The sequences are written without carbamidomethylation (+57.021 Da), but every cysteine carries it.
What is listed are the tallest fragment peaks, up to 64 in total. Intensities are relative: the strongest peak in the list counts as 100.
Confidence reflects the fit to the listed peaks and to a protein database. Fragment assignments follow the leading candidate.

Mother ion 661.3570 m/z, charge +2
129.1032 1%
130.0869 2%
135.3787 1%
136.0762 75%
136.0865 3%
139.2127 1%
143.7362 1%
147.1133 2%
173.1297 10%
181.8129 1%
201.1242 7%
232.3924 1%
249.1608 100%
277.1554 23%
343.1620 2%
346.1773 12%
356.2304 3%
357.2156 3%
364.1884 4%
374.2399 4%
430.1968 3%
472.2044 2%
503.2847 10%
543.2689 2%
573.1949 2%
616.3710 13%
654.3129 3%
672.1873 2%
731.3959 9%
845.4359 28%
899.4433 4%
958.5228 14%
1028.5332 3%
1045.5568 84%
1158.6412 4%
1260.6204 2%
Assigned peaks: {"147.1133": "y1 +K", "374.2399": "y3 +QV", "503.2847": "y4 +Q[+0.9840]", "616.3710": "y5 +L", "731.3959": "y6 +D", "845.4359": "y7 +N", "958.5228": "y8 +L", "1045.5568": "y9 +S", "1158.6412": "y10 +I", "277.1554": "b2 +YI", "364.1884": "b3 +S", "129.1032": "y1-18", "130.0869": "y1-17", "356.2304": "y3-18", "357.2156": "y3-17", "1028.5332": "y9-17", "346.1773": "b3-18", "249.1608": "a2", "173.1297": "int IS-28", "201.1242": "int IS", "343.1620": "int LND", "430.1968": "int SLND", "472.2044": "int NDLQ[+0.9840]", "136.0762": "immonium Y"}
Potential peptides:
1. YISLNDLQ[+0.9840]QVK (99%)
Modifications: deamidation on Q8
Error: +5.2 ppm
Cleavages seen: 9 of 10
Organism: Homo sapiens

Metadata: The sample was prepared from Homo sapiens. The proteins were cleaved with trypsin. Precursors were fragmented using HCD.